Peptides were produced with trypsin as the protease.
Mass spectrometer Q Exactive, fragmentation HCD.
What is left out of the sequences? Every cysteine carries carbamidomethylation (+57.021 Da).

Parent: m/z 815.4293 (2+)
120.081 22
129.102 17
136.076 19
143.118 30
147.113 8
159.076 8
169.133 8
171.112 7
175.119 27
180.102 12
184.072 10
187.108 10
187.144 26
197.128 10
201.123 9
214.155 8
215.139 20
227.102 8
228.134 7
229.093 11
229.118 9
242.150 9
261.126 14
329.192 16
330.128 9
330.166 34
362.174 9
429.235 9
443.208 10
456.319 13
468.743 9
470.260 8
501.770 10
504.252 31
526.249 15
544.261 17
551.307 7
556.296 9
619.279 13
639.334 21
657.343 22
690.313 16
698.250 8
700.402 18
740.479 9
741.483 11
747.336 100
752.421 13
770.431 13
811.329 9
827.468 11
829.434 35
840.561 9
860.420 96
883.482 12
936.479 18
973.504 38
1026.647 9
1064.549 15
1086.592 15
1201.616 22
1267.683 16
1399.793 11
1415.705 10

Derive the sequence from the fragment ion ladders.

Precursor at m/z 815.4293 and 2+, hence neutral mass 1628.844 Da.

The y series is read from the C-terminus and starts from water plus a proton (19.018):
y1 175.119: +156.101 = R
y? 504.252: +329.133 = residues not identified by this step
y? 619.279: +115.027 = D
y? 690.313: +71.034 = A
y? 747.336: +57.023 = G
y? 860.420: +113.084 = L/I
y? 973.504: +113.084 = L/I
y? 1086.592: +113.088 = L/I
y? 1201.616: +115.024 = D
y? 1415.705: +214.089 = a gap that fits D + V (order open)
Remaining mass between the last y ion and MH+: 214.15 = a gap that fits L/I + T (order open)

Stepping through the b ions from the N-terminus, beginning from a proton (1.007):
b2 215.139: +214.132 = a gap that fits L/I + T (order open)
b3 330.166: +115.027 = D
b4 429.235: +99.069 = V
b5 544.261: +115.026 = D
b6 657.343: +113.082 = L/I
b7 770.431: +113.088 = L/I

Sequence with mass gaps: <214.132>DVDLLLGAD<329.133>R. Read L as L or I.

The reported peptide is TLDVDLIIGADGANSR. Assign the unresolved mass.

The gap of 214.132 is TL, calculated 214.132.
The gap of 329.133 is GANS, calculated 329.134.
Total: 1628.837 Da calculated, 1628.844 Da from the precursor.

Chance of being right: 0.99
Fragment matches: 747.336 = y8; 860.420 = y9; 973.504 = y10; 330.166 = b3; 504.252 = y5; 143.118 = int(IG-CO); 175.119 = y1; 187.144 = a2; 1201.616 = y12; 657.343 = b6; 639.334 = b6-H2O; 215.139 = b2; 544.261 = b5; 690.313 = y7; 526.249 = b5-H2O; 1086.592 = y11; 619.279 = y6; 770.431 = b7; 752.421 = b7-H2O; 197.128 = b2-H2O; 1415.705 = y14; 330.128 = int(DVD); 242.150 = int(IGA); 429.235 = b4; 229.118 = int(LD); 201.123 = int(LD-CO); 171.112 = int(IG)